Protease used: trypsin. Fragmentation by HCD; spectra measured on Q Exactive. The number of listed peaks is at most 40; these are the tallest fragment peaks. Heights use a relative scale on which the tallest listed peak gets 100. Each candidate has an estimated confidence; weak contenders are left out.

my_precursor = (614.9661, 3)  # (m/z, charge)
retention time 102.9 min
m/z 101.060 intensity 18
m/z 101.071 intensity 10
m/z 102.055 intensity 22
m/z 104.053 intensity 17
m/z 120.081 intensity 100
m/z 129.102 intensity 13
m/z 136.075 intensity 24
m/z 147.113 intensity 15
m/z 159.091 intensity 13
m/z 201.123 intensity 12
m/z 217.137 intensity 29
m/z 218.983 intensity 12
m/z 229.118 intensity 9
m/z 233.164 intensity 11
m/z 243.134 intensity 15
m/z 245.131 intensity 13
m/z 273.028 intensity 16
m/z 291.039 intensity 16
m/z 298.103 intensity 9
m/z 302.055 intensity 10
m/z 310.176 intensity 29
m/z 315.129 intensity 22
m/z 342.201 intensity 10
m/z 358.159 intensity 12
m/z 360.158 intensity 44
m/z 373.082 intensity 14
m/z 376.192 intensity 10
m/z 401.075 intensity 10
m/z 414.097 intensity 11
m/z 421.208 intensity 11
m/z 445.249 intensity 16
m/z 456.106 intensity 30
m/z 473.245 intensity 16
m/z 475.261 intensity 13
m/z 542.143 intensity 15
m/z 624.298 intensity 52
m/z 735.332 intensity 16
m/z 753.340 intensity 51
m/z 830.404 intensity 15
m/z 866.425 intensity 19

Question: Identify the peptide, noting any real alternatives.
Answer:
1. MLDILEDFLEGEQYK - 99%

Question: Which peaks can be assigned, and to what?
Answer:
m/z 101.071: Imm-Q
m/z 102.055: Imm-E
m/z 104.053: Imm-M
m/z 120.081: Imm-F
m/z 129.102: y1-H2O
m/z 136.075: Imm-Y
m/z 147.113: y1
m/z 201.123: internal LD-CO
m/z 217.137: a2
m/z 229.118: internal LD
m/z 243.134: internal LE
m/z 245.131: b2
m/z 310.176: y2
m/z 315.129: internal GEQ
m/z 342.201: internal LDI
m/z 358.159: internal LED
m/z 360.158: b3
m/z 421.208: y3-NH3
m/z 445.249: a4
m/z 473.245: b4
m/z 624.298: y5
m/z 735.332: y6-H2O
m/z 753.340: y6
m/z 830.404: b7
m/z 866.425: y7

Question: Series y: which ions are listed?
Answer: y1, y2, y5, y6 and y7.

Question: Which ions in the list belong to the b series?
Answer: b2, b3, b4 and b7.

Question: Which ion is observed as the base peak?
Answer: Identity of m/z 120.081: Imm-F - the immonium ion of phenylalanine.

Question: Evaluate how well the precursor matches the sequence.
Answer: Using the theoretical m/z of 614.9658, one obtains an error of +0.4 ppm.